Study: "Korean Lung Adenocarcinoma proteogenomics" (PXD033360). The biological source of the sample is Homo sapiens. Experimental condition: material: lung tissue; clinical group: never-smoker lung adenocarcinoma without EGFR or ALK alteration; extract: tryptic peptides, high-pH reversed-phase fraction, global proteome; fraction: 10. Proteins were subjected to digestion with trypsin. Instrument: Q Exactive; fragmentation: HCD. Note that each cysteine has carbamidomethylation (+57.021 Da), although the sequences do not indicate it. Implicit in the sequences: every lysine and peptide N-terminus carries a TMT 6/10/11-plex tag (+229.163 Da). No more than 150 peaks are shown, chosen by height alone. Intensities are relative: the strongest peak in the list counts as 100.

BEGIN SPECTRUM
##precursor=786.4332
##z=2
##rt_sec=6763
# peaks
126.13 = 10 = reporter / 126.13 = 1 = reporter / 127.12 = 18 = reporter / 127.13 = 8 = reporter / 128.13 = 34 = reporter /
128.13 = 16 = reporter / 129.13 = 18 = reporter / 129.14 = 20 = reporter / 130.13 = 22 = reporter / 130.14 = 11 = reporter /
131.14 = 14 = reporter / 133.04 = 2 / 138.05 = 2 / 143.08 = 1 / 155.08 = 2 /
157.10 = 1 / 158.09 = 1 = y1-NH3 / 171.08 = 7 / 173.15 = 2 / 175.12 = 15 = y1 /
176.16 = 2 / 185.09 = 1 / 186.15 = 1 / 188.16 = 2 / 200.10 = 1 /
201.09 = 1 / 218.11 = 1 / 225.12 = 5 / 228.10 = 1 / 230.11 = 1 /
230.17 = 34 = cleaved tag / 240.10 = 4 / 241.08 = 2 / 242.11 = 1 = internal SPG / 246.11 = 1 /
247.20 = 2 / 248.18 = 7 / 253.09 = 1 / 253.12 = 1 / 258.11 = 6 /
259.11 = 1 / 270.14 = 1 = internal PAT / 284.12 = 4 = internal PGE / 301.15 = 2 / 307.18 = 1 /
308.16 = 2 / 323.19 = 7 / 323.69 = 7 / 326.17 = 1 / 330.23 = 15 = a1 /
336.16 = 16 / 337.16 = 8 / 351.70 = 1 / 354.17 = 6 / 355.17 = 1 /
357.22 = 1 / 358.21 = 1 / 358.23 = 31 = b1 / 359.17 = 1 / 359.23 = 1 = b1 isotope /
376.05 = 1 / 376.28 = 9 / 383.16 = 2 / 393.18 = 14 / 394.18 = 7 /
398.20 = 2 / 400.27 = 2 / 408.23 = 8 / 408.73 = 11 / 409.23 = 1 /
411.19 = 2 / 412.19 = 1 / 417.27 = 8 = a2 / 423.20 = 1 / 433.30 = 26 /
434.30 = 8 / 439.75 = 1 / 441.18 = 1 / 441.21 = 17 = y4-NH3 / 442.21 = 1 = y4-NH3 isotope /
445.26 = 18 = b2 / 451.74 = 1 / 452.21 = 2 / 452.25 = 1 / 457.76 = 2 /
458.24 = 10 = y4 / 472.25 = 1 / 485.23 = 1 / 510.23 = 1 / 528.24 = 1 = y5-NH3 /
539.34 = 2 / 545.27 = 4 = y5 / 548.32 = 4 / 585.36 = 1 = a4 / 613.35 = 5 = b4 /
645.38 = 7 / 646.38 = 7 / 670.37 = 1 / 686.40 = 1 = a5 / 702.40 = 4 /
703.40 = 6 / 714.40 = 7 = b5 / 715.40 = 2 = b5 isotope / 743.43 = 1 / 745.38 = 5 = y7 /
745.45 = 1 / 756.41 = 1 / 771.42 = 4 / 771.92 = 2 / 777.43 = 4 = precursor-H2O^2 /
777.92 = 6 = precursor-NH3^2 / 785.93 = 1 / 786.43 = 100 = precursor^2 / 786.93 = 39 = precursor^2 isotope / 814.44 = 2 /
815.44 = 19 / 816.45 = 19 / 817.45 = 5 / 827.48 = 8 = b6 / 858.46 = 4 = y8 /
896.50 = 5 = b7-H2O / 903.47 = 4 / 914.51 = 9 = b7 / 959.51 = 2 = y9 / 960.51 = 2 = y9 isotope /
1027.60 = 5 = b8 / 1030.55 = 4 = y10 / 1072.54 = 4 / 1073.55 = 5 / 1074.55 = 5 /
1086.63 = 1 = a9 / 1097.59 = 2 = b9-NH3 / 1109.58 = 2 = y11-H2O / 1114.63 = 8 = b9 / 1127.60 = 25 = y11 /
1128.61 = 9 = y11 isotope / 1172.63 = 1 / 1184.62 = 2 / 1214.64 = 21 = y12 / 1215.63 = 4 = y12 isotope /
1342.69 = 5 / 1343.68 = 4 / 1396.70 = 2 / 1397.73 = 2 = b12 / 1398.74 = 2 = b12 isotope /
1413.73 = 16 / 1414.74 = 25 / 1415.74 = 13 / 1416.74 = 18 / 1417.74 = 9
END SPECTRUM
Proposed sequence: QSPATLSLSPGER
Confidence: very strong, 99%
Modified residues: only the fixed ones; Formula: C64[13C]4H115N18[15N]O23; Monoisotopic mass: 1570.8518 Da; Precursor mass error: +0.0 ppm; Matched intensity: 59%; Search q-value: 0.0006; Precursor neutral mass: 1570.852 Da; Specificity: one end was not made by the enzyme